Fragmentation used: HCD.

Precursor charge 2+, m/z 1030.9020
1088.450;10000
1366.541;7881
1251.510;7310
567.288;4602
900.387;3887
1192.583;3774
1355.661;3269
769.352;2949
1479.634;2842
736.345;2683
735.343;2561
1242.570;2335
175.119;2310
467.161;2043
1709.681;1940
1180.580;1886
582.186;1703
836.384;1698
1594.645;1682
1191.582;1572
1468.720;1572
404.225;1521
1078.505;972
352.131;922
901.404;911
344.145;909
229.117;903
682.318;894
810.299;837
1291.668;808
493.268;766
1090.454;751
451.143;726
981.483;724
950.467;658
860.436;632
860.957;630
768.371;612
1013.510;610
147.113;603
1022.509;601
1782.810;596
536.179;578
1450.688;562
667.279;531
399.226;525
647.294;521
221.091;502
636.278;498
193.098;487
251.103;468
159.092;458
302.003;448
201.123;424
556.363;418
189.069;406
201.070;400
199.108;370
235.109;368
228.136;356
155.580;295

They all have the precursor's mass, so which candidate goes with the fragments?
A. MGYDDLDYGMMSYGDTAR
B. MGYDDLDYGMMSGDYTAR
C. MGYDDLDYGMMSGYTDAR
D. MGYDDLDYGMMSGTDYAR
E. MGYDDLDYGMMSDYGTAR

(E)

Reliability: 0.99
Marked peaks: 175.119 y1, 189.069 b2, 193.098 GY-CO internal, 201.123 DL-CO internal, 221.091 GY internal, 229.117 DL internal, 344.145 DDL internal, 352.131 b3, 404.225 y4, 451.143 GYDD internal, 467.161 b4, 567.288 y5, 582.186 b5, 682.318 y6, 769.352 y7, 810.299 b7, 900.387 y8, 1088.450 y10, 1251.510 y11, 1366.541 y12, 1479.634 y13, 1594.645 y14, 1709.681 y15